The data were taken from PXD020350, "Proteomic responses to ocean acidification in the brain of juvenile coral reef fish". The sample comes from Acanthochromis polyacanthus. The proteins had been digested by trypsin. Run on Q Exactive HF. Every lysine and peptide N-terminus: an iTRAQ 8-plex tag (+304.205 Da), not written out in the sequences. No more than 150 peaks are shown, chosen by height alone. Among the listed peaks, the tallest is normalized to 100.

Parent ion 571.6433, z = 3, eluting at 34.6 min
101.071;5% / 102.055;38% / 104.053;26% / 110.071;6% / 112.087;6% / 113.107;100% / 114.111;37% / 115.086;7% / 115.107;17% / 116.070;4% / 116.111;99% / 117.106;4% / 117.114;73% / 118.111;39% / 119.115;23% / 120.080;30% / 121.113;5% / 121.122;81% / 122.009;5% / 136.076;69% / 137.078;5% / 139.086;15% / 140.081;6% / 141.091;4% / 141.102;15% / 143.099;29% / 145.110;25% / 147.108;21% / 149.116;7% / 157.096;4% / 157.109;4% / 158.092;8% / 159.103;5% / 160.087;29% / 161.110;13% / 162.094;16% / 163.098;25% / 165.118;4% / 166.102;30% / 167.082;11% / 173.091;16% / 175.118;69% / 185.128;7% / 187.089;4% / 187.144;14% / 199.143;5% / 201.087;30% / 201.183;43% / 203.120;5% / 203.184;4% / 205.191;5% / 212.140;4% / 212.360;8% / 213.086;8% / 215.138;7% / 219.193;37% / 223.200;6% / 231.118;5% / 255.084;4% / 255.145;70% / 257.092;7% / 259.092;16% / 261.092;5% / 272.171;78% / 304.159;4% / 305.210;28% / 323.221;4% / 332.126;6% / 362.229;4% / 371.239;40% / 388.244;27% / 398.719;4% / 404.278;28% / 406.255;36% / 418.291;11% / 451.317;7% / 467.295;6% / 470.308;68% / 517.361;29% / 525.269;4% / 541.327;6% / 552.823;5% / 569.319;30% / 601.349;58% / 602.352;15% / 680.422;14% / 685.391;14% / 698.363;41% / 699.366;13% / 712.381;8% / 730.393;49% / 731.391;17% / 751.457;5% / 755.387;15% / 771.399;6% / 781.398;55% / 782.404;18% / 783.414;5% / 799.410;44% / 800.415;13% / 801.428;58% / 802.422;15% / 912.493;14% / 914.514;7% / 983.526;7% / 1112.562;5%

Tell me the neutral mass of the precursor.
It comes to 1711.908 Da, via (m/z − 1.00728) × 3.

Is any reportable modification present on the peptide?
Modifications to report: none.

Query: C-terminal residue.
Arginine, R.

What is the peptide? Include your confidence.
TYETLAEMVVPR
Confidence: confident, 99%

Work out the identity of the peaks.
175.118 y1 | 272.171 y2 | 371.239 y3 | 470.308 y4 | 601.349 y5 | 730.393 y6 | 801.428 y7 | 914.514 y8 | 406.255 b1 | 569.319 b2 | 698.363 b3 | 799.410 b4 | 912.493 b5 | 983.526 b6 | 1112.562 b7 | 157.109 y1-H2O | 158.092 y1-NH3 | 255.145 y2-NH3 | 712.381 y6-H2O | 781.398 b4-H2O | 541.327 a2 | 173.091 int AE-CO | 185.128 int LA | 187.144 int TL-CO | 199.143 int VV | 201.087 int AE | 203.120 int MV-CO | 215.138 int TL | 231.118 int MV | 332.126 int AEM | 102.055 Imm-E | 104.053 Imm-M | 112.087 Imm-R-NH3 | 136.076 Imm-Y | 305.210 cleaved tag | 113.107 reporter ion | 114.111 reporter ion | 115.107 reporter ion | 116.111 reporter ion | 117.106 reporter ion | 117.114 reporter ion | 118.111 reporter ion | 119.115 reporter ion | 121.113 reporter ion | 121.122 reporter ion | 137.078 Imm-Y iso1 | 602.352 y5 iso1 | 699.366 b3 iso1 | 731.391 y6 iso1 | 782.404 b4-H2O iso1 | 783.414 b4-H2O iso2 | 800.415 b4 iso1

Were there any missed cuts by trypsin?
No, none.